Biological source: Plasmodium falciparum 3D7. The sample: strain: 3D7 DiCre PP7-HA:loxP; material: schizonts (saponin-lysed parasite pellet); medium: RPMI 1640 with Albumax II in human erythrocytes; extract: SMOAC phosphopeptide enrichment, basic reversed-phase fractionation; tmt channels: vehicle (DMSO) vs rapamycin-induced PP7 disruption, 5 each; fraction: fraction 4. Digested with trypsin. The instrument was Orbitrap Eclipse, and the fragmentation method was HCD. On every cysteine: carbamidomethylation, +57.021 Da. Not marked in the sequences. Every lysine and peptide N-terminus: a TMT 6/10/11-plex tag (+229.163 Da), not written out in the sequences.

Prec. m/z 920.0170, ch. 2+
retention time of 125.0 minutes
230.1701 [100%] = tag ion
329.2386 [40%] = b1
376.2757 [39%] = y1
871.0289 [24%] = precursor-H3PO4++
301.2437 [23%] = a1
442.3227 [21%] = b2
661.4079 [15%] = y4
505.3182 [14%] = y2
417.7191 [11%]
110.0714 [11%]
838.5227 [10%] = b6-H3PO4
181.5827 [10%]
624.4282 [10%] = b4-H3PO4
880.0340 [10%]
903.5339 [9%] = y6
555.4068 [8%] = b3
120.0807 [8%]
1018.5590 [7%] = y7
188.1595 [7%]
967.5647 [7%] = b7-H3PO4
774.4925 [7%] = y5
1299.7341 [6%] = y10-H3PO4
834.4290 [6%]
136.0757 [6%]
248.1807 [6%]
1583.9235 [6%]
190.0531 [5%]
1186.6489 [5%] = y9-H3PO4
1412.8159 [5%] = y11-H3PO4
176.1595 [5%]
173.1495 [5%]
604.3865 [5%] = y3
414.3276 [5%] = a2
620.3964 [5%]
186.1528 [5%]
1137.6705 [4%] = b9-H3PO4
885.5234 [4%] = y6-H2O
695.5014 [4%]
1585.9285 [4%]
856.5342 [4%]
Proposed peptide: VILS[Phospho]VDEIGVEK
P(correct): 0.99
Precursor mass error: -0.7 ppm; Share of listed intensity explained: 76%; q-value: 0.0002; Protein: Phosphoinositide-binding protein, putative (PF3D7_0720700, Q8IBP4); Protein's organism: Plasmodium falciparum; Neutral mass: 1838.019 Da; Order taken from the database: S4-V5